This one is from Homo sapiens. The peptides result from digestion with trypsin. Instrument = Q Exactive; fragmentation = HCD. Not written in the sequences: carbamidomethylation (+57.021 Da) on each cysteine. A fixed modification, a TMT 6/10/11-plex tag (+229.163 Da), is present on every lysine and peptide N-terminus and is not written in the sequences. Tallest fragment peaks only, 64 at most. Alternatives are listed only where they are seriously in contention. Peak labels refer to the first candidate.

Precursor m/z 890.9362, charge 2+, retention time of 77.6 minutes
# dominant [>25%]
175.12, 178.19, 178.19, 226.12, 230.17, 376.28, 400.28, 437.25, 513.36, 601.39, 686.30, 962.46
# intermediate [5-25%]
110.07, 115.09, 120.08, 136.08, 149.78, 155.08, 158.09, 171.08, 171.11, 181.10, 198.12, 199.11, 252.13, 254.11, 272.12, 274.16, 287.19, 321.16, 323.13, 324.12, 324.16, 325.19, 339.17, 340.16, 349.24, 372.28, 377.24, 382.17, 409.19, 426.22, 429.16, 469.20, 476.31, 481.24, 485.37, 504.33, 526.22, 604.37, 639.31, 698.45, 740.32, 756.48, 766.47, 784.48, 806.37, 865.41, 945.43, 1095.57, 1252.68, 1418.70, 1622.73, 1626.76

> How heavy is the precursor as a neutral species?
The calculation (m/z − 1.00728) × 2 returns 1779.858 Da.

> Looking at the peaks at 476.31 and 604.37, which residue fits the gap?
The gap is 128.06, which matches glutamine (Q), residue mass 128.06.

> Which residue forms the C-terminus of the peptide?
Arginine, symbol R.

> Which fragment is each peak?
175.12 is y1; 426.22 is y3; 686.30 is y5; 377.24 is b1; 476.31 is b2; 604.37 is b3; 1095.57 is b7; 158.09 is y1-NH3; 409.19 is y3-NH3; 349.24 is a1; 110.07 is immonium H; 120.08 is immonium F; 230.17 is intact tag

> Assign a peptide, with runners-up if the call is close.
FVQQFTDMEHNR (confidence 0.99)